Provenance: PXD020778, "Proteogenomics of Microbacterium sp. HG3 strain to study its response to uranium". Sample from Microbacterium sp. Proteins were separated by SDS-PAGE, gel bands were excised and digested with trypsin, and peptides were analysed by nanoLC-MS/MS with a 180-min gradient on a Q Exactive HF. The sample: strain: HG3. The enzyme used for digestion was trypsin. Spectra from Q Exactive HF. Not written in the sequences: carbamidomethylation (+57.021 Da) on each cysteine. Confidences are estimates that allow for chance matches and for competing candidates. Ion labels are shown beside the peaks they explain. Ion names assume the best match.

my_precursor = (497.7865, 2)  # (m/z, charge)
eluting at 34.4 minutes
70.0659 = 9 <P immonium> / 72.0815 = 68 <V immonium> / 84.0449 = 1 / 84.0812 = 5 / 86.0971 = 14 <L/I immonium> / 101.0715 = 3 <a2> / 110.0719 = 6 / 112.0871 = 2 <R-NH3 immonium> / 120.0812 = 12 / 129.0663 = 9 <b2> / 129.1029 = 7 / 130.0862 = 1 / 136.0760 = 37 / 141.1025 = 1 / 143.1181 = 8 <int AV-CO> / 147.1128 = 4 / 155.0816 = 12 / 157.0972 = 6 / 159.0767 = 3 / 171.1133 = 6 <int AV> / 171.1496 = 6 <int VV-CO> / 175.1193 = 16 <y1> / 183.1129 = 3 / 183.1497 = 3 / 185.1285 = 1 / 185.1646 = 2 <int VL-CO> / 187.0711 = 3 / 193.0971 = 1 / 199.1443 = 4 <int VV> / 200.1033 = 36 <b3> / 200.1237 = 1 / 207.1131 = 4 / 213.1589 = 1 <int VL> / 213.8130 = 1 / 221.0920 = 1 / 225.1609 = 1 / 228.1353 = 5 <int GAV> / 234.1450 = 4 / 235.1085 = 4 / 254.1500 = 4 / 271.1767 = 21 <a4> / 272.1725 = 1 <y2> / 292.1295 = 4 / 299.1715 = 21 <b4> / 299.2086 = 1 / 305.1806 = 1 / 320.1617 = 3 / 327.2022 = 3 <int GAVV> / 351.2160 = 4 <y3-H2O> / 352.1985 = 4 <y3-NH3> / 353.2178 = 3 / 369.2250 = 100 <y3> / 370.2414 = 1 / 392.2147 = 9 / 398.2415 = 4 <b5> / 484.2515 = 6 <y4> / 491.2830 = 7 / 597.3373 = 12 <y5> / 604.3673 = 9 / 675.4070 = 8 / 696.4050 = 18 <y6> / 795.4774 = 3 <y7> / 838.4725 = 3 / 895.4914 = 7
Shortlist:
1) AGAVVLDPPR - 99%
Modifications: none | Molecular formula: C44H75N13O13 | Monoisotopic mass: 993.5607 Da | Intensity explained: 68% | Bonds covered: 8 of 9 | Residues the ladder does not order: A1-G2